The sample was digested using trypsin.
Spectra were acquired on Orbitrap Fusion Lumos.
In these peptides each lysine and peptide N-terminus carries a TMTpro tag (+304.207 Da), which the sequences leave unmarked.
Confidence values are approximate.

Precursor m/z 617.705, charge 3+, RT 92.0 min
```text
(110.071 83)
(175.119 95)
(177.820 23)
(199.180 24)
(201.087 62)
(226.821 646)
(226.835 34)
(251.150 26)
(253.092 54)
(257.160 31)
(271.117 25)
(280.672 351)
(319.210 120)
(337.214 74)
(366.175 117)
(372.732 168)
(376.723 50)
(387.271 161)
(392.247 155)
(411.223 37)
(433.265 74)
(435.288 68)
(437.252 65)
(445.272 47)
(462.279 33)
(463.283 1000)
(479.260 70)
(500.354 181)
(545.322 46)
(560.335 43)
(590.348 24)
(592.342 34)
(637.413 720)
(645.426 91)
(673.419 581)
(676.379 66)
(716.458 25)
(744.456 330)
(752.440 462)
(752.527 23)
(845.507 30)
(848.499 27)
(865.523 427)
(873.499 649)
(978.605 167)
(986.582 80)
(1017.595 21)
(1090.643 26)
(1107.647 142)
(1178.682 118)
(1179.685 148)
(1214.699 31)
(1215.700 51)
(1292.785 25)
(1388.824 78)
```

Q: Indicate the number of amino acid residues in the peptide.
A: A total of 14 residues.

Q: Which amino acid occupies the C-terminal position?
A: Arginine, R.

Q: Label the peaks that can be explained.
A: 110.071 -> Imm-H, 175.119 -> y1, 201.087 -> int. AE, 251.150 -> int. HI, 253.092 -> int. DH, 257.160 -> y2-NH3, 319.210 -> y5^2, 366.175 -> int. IDH, 376.723 -> y6^2, 387.271 -> y3, 392.247 -> b1, 411.223 -> int. PLAE, 433.265 -> y7^2, 435.288 -> a2, 445.272 -> b2-H2O, 463.283 -> b2, 479.260 -> int. IIDH, 500.354 -> y4, 545.322 -> y9-H2O^2, 560.335 -> b3, 637.413 -> y5, 645.426 -> a4, 673.419 -> b4, 676.379 -> b10^2, 716.458 -> a5, 744.456 -> b5, 752.440 -> y6, 845.507 -> a6, 848.499 -> y7-NH3, 865.523 -> y7, 873.499 -> b6, 978.605 -> y8, 986.582 -> b7, 1107.647 -> y9, 1178.682 -> y10, 1179.685 -> y10 iso1, 1214.699 -> b9, 1388.824 -> y12

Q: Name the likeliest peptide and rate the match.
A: SAPLAEIIDHIIVR - high

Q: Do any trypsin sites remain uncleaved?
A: None.

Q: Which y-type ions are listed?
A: y1, y3, y4, y5, y6, y7, y8, y9, y10 and y12.

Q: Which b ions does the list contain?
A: b1, b2, b3, b4, b5, b6, b7, b9 and b10.

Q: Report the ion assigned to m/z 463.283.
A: Peak at m/z 463.283, assigned b2: the first 2 residues (SA), charge 1+.